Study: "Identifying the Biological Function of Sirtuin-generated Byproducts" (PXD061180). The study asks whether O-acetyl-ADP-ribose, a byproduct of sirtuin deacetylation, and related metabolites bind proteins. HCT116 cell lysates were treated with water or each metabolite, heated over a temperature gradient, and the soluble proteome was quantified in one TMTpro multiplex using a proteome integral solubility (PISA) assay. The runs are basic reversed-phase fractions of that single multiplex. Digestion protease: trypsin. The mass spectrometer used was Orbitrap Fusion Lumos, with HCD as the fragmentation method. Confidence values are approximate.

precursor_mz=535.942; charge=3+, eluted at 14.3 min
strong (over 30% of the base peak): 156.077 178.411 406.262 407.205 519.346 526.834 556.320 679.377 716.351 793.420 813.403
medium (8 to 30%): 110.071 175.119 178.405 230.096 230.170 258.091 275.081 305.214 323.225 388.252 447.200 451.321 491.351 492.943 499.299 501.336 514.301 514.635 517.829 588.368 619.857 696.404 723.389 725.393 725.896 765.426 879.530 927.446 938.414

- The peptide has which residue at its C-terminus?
  Arginine [R].

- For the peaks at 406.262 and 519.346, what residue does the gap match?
  Measured gap 113.084 versus residue mass 113.084: a match to leucine or isoleucine (L/I).

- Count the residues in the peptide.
  Number of residues: 11.

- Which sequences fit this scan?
  (+304.21)-TIC(+57.02)NPC(+57.02)GPVQR
Match probability: 0.99

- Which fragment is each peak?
  813.403 [y7+]; 556.320 [y5+]; 406.262 [b1+]; 519.346 [b2+]; 716.351 [y6+]; 793.420 [b4+]; 407.205 [y7++]; 679.377 [b3+]; 499.299 [y4+]; 175.119 [y1+]; 230.096 [internal-PC(+57.02)-CO]; 501.336 [b2-H2O+]; 491.351 [a2+]; 305.214 [intact tag]; 258.091 [internal-PC(+57.02)]; 765.426 [a4+]; 275.081 [internal-C(+57.02)N]; 927.446 [y8+]

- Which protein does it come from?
  Heterogeneous nuclear ribonucleoprotein L (HNRNPL, P14866), residues 213 to 223.

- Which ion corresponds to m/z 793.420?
  The ion b4+ gives the peak at m/z 793.420; it corresponds to the first 4 residues (TICN), charge 1+.

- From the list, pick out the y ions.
  y1, y4, y5, y6, y7 and y8.

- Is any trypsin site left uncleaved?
  No.